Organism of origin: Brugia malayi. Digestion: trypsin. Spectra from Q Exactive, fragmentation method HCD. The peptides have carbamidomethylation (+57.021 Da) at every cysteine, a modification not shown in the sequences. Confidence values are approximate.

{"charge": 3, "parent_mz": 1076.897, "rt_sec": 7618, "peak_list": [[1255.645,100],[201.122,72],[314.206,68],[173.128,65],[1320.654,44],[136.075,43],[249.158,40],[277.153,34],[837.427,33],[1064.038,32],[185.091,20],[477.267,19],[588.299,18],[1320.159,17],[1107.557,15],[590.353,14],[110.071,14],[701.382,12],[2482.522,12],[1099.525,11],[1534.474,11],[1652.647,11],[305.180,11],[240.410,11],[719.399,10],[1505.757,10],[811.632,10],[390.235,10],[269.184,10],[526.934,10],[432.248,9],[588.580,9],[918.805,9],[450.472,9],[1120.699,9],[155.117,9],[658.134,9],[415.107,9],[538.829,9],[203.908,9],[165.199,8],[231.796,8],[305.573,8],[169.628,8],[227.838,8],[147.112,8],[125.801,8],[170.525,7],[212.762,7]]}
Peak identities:
147.112	y1 +K
305.180	y3 +TG
1099.525	y11
1255.645	y24++
1320.159	y25++ +E
201.122	b2 +SI
314.206	b3 +L
477.267	b4 +Y
590.353	b5 +I
719.399	b6 +E
1505.757	y28-H2O++
701.382	b6-H2O
173.128	a2
185.091	PS internal
249.158	LY-CO internal
277.153	LY internal
390.235	ILY internal
110.071	imm. H
136.075	imm. Y
1320.654	y25++ isotope
Ranked matches:
1) SILYIEPSISPSNNFLQLIADHTGVVDTGK (0.90)
Modified residues: none
Molecular formula: C145H230N36O47
Matched intensity: 66%
Bond coverage: 8 of 29
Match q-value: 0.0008
Observed mass: 3227.669 Da
Specificity: one end was not made by the enzyme